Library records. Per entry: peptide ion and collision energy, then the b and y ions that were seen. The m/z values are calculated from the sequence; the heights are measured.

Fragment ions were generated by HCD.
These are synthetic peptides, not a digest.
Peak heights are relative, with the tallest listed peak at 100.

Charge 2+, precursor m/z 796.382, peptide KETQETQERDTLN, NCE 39
<peaks>
	1463.6609=15.5 [y12]
	1334.6183=64.5 [y11]
	1233.5706=38.0 [y10]
	1105.5120=86.0 [y9]
	976.4694=100.0 [y8]
	974.4425=11.0 [b8]
	875.4218=39.1 [y7]
	845.4000=8.2 [b7]
	747.3632=36.9 [y6]
	730.3548=35.0 [b12(2+)]
	717.3414=9.0 [b6]
	673.8127=18.9 [b11(2+)]
	623.2889=26.2 [b10(2+)]
	618.3206=47.4 [y5]
	616.2937=10.9 [b5]
	565.7755=6.4 [b9(2+)]
	487.2511=14.0 [b4]
	258.1448=72.7 [b2]
	246.1448=16.2 [y2]
	133.0608=43.1 [y1]
</peaks>

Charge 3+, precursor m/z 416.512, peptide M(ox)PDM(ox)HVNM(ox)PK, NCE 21
<peaks>
	644.2167=3.0 [b5]
	604.3123=15.9 [y5]
	550.7468=100.0 [y9(2+)]
	505.2439=24.7 [y4]
	502.2204=19.4 [y8(2+)]
	444.7069=60.5 [y7(2+)]
	372.1462=9.4 [b6(2+)]
	360.1224=20.2 [b3]
	322.6120=8.2 [b5(2+)]
	302.6598=4.0 [y5(2+)]
	245.0954=4.1 [b2]
	244.1656=2.0 [y2]
</peaks>

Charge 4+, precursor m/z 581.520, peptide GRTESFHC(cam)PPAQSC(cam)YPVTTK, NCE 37
<peaks>
	975.4101=52.1 [b8]
	955.4553=19.5 [y8]
	868.4233=8.1 [y7]
	815.3795=35.1 [b7]
	708.3926=28.8 [y6]
	684.8093=19.0 [b12(2+)]
	678.3206=19.5 [b6]
	620.7800=31.7 [b11(2+)]
	585.2615=9.9 [b10(2+)]
	545.3293=100.0 [y5]
	536.7351=64.0 [b9(2+)]
	488.2087=88.3 [b8(2+)]
	448.2766=18.7 [y4]
	408.1934=18.2 [b7(2+)]
	349.2082=49.0 [y3]
	273.1683=11.6 [y5(2+)]
	248.1605=21.2 [y2]
	158.0924=7.0 [b3(2+)]
	147.1128=33.2 [y1]
</peaks>

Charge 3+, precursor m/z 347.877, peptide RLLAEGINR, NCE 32
<peaks>
	640.3777=19.1 [b6]
	588.3100=19.3 [y5]
	583.3562=11.2 [b5]
	459.2674=100.0 [y4]
	454.3136=89.8 [b4]
	402.2459=23.6 [y3]
	383.2765=87.2 [b3]
	289.1619=76.3 [y2]
	270.1924=46.6 [b2]
	175.1190=80.4 [y1]
</peaks>

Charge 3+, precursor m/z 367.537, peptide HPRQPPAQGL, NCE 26
<peaks>
	784.4213=21.1 [b7]
	485.2543=38.5 [b9(2+)]
	456.7436=39.6 [b8(2+)]
	392.7143=100.0 [b7(2+)]
	357.1957=14.9 [b6(2+)]
	308.6693=52.0 [b5(2+)]
	189.1234=33.5 [y2]
	132.1019=52.1 [y1]
</peaks>

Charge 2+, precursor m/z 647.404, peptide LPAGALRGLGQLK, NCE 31
<peaks>
	1147.6946=13.9 [b12]
	1083.6633=14.7 [y11]
	1034.6106=13.6 [b11]
	1012.6262=11.0 [y10]
	590.8617=100.0 [y12(2+)]
	517.8089=15.5 [b11(2+)]
	260.1969=11.2 [y2]
	211.1441=14.7 [b2]
	147.1128=14.5 [y1]
</peaks>